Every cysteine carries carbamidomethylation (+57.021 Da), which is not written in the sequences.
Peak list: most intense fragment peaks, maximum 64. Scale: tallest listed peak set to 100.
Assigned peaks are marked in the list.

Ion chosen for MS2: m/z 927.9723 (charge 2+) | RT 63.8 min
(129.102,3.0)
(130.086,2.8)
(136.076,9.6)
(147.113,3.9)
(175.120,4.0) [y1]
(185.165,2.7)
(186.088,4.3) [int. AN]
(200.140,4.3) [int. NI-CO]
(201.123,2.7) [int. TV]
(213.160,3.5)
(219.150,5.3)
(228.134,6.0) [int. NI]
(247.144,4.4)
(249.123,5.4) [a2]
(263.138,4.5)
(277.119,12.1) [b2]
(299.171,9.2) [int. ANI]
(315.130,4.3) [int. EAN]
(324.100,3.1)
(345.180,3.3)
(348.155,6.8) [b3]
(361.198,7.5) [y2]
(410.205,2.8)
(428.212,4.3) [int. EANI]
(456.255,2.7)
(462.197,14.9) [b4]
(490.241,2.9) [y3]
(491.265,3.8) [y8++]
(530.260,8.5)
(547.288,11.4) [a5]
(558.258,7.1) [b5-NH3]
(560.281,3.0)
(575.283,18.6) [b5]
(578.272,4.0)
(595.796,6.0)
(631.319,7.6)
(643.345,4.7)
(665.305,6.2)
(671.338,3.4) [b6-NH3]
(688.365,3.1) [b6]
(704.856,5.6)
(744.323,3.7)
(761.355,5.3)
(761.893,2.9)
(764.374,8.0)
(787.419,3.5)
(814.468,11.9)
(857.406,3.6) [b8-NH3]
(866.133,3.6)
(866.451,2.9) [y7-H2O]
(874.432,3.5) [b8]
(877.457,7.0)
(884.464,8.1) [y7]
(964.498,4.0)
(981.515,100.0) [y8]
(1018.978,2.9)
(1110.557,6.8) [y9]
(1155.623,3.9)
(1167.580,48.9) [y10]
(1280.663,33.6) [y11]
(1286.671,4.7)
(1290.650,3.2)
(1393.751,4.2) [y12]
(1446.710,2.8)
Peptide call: FEANIIGEPPPTVEWR
P(correct): 0.99
Elemental formula: C86H127N21O25 | Calculated mass: 1853.9312 Da | Precursor mass error: -0.6 ppm | Intensity explained: 68% | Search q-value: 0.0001 | Organism: Psylliodes chrysocephalus | Neutral mass: 1853.930 Da | Stretches of unproven order: F1-E2, P10-V13

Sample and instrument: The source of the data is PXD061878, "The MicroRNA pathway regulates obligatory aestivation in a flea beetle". Biological source: Psylliodes chrysocephalus. Experimental condition: material: whole body, adult females (pool of 4). The protein sample was treated with trypsin for digestion. Instrument and fragmentation method: Q Exactive, HCD.